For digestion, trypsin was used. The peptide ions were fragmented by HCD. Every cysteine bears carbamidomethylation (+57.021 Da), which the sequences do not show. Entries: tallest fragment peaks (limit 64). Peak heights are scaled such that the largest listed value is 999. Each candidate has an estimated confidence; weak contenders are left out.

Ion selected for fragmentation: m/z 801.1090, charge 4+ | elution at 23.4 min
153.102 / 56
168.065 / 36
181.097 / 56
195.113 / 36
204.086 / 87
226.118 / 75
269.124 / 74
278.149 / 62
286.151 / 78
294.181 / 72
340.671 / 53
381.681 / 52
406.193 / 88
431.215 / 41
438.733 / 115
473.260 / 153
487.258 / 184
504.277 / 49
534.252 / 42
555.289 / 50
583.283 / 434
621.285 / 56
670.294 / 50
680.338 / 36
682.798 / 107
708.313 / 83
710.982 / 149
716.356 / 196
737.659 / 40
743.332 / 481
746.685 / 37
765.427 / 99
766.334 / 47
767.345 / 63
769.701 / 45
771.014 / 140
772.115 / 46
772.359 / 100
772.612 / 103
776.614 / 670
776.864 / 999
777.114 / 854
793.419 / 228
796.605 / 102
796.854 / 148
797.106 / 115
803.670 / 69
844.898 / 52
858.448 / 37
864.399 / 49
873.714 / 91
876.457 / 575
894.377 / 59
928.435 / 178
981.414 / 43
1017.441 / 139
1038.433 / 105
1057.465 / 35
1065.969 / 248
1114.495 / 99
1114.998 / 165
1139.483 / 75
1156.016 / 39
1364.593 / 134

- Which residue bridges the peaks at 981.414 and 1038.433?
  The residue mass of glycine (G) is 57.021, which matches the gap of 57.019.

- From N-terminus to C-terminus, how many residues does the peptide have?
  The peptide is 31 residues long.

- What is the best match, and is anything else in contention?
  ERPAEPLT(+79.97)PPPSYGHQPQTGSGESSGASGDK, firm, 99%

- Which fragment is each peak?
  m/z 195.113: int. PP
m/z 226.118: int. QP
m/z 269.124: b2-NH3
m/z 286.151: b2
m/z 340.671: b6^2
m/z 406.193: y4
m/z 438.733: b8-H3PO4^2
m/z 487.258: b9-H3PO4^2
m/z 534.252: y6
m/z 555.289: a5
m/z 583.283: b5
m/z 621.285: y7
m/z 670.294: int. PSYGHQ
m/z 680.338: b6
m/z 682.798: y15^2
m/z 708.313: y8
m/z 710.982: y22^3
m/z 743.332: y23^3
m/z 765.427: a7
m/z 776.614: precursor-H3PO4^4
m/z 776.864: precursor-H3PO4^4 isotope
m/z 777.114: precursor-H3PO4^4 2nd isotope
m/z 793.419: b7
m/z 796.605: precursor-H2O^4
m/z 796.854: precursor-NH3^4
m/z 797.106: precursor-NH3^4 isotope
m/z 803.670: y24^3
m/z 873.714: y26^3
m/z 876.457: b8-H3PO4
m/z 894.377: y10
m/z 981.414: y11
m/z 1017.441: y21^2
m/z 1038.433: y12
m/z 1057.465: y22-NH3^2
m/z 1065.969: y22^2
m/z 1114.495: y23^2
m/z 1114.998: y23^2 isotope
m/z 1139.483: y13
m/z 1156.016: y24-H3PO4^2
m/z 1364.593: y15

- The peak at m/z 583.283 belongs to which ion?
  The m/z 583.283 peak is b5, meaning the first 5 residues (ERPAE), charge 1+.

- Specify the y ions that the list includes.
  y4, y6, y7, y8, y10, y11, y12, y13, y15, y21, y22, y23, y24 and y26.

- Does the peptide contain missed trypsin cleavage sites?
  No, none.

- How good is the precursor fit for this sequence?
  Theoretical m/z = 801.1085, thus error = +0.7 ppm.